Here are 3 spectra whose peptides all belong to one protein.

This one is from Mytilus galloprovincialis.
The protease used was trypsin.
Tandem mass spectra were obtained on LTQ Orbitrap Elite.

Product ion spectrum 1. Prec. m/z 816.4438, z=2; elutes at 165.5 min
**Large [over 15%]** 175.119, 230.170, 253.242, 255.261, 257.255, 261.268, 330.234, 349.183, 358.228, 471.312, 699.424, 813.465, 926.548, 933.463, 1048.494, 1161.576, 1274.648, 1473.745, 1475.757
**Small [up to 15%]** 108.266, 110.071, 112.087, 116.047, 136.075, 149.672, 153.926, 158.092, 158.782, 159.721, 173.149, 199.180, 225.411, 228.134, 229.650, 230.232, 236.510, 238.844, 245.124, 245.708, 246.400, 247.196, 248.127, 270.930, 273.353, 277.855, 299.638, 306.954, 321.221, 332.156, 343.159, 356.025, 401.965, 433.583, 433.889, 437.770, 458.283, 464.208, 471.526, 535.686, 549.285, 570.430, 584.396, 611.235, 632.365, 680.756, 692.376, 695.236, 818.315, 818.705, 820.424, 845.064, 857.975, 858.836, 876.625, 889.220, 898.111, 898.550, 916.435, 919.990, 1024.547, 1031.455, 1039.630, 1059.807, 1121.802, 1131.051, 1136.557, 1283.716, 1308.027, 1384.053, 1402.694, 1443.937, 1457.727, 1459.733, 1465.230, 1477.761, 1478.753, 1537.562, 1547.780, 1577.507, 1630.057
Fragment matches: 112.087 [Imm-R-NH3]; 158.092 [y1-NH3]; 175.119 [y1]; 228.134 [int(NI)]; 230.170 [intact tag]; 245.124 [y2-NH3]; 330.234 [a1]; 332.156 [y3-NH3]; 343.159 [int(IDN)]; 349.183 [y3]; 358.228 [b1]; 464.208 [y4]; 471.312 [b2]; 584.396 [b3]; 699.424 [b4]; 813.465 [b5]; 898.550 [a6]; 916.435 [y8-NH3]; 926.548 [b6]; 933.463 [y8]; 1031.455 [y9-NH3]; 1039.630 [b7]; 1048.494 [y9]; 1161.576 [y10]; 1274.648 [y11]; 1283.716 [b9]
Best hit: [+229.1629]-QLIDNILEDSSR 0.99

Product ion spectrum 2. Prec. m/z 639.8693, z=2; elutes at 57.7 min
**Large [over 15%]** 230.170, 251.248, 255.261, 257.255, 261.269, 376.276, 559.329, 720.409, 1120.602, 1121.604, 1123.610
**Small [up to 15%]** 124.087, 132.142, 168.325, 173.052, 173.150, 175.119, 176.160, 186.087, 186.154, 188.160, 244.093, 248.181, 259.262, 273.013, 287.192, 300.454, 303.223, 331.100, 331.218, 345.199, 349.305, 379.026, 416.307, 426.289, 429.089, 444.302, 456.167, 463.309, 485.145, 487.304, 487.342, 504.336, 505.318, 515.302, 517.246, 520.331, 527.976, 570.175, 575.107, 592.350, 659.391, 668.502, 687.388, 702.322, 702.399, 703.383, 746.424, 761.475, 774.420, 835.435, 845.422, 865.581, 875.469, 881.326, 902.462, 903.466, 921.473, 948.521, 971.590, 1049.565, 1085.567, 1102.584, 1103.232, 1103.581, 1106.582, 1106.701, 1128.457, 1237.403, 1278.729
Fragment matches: 230.170 [intact tag]; 303.223 [a1]; 331.218 [b1]; 376.276 [y1]; 416.307 [a2]; 426.289 [b2-H2O]; 444.302 [b2]; 487.304 [y2-H2O]; 505.318 [y2]; 559.329 [b3]; 592.350 [y3]; 659.391 [a4]; 687.388 [b4]; 702.399 [y4-H2O]; 703.383 [y4-NH3]; 720.409 [y4]; 746.424 [a5]; 774.420 [b5]; 835.435 [y5]; 875.469 [a6]; 903.466 [b6]; 948.521 [y6]; 1278.729 [p]
Best hit: [+229.1629]-TIDQSEK[+229.1629] 0.99

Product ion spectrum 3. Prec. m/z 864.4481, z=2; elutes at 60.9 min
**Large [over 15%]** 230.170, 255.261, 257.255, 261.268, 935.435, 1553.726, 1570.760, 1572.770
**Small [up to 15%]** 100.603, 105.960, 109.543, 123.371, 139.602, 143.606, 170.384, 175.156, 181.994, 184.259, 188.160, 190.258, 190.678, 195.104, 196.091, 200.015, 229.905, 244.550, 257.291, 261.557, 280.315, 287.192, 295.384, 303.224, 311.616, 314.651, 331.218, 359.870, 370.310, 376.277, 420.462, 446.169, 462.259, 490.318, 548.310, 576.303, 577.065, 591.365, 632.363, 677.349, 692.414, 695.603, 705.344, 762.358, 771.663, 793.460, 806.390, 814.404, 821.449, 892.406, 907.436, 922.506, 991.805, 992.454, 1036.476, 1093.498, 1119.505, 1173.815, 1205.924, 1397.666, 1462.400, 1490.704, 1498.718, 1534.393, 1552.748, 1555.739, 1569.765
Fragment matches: 230.170 [intact tag]; 303.224 [a1]; 331.218 [b1]; 376.277 [y1]; 462.259 [b2]; 490.318 [y2]; 548.310 [a3]; 576.303 [b3]; 591.365 [y3]; 677.349 [a4]; 692.414 [y4]; 705.344 [b4]; 793.460 [y5]; 806.390 [b5]; 907.436 [a6]; 922.506 [y6]; 935.435 [b6]; 1036.476 [b7]; 1119.505 [b8-H2O]; 1397.666 [y10]
Best hit: [+229.1629]-TMNETETTTNK[+229.1629] 0.99

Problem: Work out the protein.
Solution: Tektin (MGAL_10B089700, A0A8B6FPY5).

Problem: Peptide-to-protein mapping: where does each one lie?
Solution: TMNETETTTNK (86-96), TIDQSEK (195-201), QLIDNILEDSSR (282-293).

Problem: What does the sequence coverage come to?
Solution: 30 of 449 amino acid residues (7%).